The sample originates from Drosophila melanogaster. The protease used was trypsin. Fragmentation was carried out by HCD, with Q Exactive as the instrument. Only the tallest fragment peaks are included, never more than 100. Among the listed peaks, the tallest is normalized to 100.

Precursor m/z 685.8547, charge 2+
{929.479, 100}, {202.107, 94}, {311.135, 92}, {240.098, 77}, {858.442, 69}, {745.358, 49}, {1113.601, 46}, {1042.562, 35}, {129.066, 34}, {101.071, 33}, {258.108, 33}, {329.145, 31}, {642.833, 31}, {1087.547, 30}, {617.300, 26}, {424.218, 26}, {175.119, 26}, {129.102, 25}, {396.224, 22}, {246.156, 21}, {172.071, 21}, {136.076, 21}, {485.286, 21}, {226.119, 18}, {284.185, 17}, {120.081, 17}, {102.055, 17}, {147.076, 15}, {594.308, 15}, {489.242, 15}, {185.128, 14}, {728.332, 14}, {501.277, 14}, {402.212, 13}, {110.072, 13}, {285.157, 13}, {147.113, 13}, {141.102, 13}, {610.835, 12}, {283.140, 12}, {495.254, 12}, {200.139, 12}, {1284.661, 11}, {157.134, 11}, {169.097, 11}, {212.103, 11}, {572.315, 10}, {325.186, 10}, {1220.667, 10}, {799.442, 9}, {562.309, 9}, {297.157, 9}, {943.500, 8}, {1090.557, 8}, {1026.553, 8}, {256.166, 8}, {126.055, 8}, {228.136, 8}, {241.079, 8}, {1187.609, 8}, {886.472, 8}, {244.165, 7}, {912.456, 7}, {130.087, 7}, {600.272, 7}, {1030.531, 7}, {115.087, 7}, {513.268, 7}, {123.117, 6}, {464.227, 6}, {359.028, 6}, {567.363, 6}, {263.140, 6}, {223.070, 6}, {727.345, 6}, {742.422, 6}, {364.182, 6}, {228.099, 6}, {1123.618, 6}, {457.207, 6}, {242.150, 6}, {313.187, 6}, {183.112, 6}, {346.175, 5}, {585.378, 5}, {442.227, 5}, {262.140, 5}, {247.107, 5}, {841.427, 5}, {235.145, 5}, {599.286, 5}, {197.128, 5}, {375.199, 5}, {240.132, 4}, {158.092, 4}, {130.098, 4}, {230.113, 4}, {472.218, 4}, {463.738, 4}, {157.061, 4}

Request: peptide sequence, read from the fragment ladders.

The precursor at m/z 685.8547 with charge 2+ has a neutral mass of 1369.695 Da.

y ions: C-terminus first, starting mass water plus a proton (19.018):
y1 175.119: +156.101 = R
y2 246.156: +71.037 = A
y3 375.199: +129.043 = E
y4 489.242: +114.043 = N
y5 617.300: +128.058 = Q
y6 745.358: +128.058 = Q
y7 858.442: +113.084 = L/I
y8 929.479: +71.037 = A
y9 1042.562: +113.083 = L/I
y10 1113.601: +71.039 = A
Final y -> MH+: 257.10 = a mass that would fit A + W, or E + Q

Stepping through the b ions from the N-terminus, beginning from a proton (1.007):
b2 258.108: +257.101 = a mass that would fit A + W, or E + Q
b3 329.145: +71.037 = A
b4 442.227: +113.082 = L/I
b5 513.268: +71.041 = A

So far the sequence reads [gap 257.101]ALALQQNEAR, with masses in place of the unread parts. Mass does not tell L from I, so L stands for either.

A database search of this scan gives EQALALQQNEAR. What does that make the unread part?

257.101 = EQ (calculated 257.101)
Its calculated mass is 1369.695 Da, and the precursor gives 1369.695.

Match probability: 99%
Assignments: immonium Q = 101.07, a1 = 102.06, AL-CO internal = 157.13, y1-NH3 = 158.09, y1 = 175.12, AL internal = 185.13, a2 = 230.11, b2-H2O = 240.10, b2-NH3 = 241.08, LQ internal = 242.15, y2 = 246.16, ALA internal = 256.17, b2 = 258.11, b3-H2O = 311.14, QAL internal = 313.19, b3 = 329.15, y3 = 375.20, b4-H2O = 424.22, b4 = 442.23, y4-NH3 = 472.22, y4 = 489.24, b5-H2O = 495.25, b5 = 513.27, y5-H2O = 599.29, y5-NH3 = 600.27, y5 = 617.30, y6-H2O = 727.35, y6-NH3 = 728.33, y6 = 745.36, y7 = 858.44, y8-NH3 = 912.46, y8 = 929.48, y9 = 1042.56, y10 = 1113.60